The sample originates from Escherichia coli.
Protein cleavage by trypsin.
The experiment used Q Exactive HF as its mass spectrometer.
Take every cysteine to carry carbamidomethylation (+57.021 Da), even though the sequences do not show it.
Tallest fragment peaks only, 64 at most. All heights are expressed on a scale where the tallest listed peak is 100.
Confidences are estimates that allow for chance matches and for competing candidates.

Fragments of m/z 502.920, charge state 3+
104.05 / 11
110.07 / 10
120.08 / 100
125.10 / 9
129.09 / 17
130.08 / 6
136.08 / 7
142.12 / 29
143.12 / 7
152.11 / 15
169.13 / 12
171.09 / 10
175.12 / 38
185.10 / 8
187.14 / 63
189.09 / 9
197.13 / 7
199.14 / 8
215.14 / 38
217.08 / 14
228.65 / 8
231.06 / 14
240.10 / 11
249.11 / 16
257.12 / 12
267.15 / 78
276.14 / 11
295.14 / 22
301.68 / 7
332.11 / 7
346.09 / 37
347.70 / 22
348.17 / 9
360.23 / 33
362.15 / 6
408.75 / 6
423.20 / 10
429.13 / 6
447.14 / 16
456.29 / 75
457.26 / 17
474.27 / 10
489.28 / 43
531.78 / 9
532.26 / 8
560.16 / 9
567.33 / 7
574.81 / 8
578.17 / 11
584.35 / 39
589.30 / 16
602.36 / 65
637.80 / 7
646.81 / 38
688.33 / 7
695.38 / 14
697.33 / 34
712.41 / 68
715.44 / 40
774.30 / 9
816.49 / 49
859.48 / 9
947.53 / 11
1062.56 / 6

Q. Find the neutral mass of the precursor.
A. A neutral mass of 1505.738 Da follows from (m/z − 1.00728) × 3.

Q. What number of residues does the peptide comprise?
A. It has 13 residues.

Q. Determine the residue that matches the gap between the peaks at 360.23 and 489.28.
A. Gap of 129.05 observed, consistent with residue mass 129.04 for glutamate (E).

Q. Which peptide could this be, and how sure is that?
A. {"LTDDDMTIIEGKR": 0.99}

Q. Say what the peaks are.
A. 175.12 -> y1 +R, 360.23 -> y3 +GK, 489.28 -> y4 +E, 602.36 -> y5 +I, 301.68 -> y5^2+, 715.44 -> y6 +I, 816.49 -> y7 +T, 408.75 -> y7^2+, 947.53 -> y8 +M, 474.27 -> y8^2+, 1062.56 -> y9 +D, 531.78 -> y9^2+, 589.30 -> y10^2+ +D, 646.81 -> y11^2+ +D, 697.33 -> y12^2+ +T, 215.14 -> b2 +LT, 584.35 -> y5-18, 637.80 -> y11-18^2+, 688.33 -> y12-18^2+, 197.13 -> b2-18, 187.14 -> a2, 217.08 -> internal TD, 332.11 -> internal TDD, 346.09 -> internal DDD, 104.05 -> Imm-M
Further peaks fit a co-eluting peptide: FFQQPALR/2 at m/z 503.78, with 295.14 -> b2, 423.20 -> b3, 456.29 -> y4, 712.41 -> y6, 859.48 -> y7